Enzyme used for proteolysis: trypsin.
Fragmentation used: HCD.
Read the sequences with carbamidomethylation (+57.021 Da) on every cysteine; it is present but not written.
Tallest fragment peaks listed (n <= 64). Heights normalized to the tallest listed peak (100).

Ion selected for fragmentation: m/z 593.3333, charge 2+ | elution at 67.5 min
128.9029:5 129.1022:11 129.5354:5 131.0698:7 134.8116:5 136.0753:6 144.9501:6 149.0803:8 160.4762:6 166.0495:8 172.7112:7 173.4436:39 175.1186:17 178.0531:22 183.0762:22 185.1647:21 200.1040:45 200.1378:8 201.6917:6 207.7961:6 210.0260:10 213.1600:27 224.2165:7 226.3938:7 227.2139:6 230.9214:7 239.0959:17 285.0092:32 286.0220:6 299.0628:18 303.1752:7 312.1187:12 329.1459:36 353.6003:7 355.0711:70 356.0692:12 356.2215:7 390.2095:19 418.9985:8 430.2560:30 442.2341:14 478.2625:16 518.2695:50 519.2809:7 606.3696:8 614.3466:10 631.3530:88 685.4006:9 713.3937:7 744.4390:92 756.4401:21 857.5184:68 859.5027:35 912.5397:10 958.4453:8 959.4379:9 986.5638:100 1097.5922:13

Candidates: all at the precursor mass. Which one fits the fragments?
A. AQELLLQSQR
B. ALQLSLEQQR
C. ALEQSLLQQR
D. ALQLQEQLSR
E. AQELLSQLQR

Choice A (AQELLLQSQR). b and y ions matched in the spectrum: 11 for A, 2 for B, 4 for C, 1 for D and 9 for E.

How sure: 99%
What each peak is:
y1 175.1186
b2-NH3 183.0762
b2 200.1040
y2 303.1752
b3-NH3 312.1187
b3 329.1459
y3 390.2095
b4 442.2341
y4 518.2695
y5 631.3530
y6 744.4390
y7 857.5184
y8 986.5638
y9-NH3 1097.5922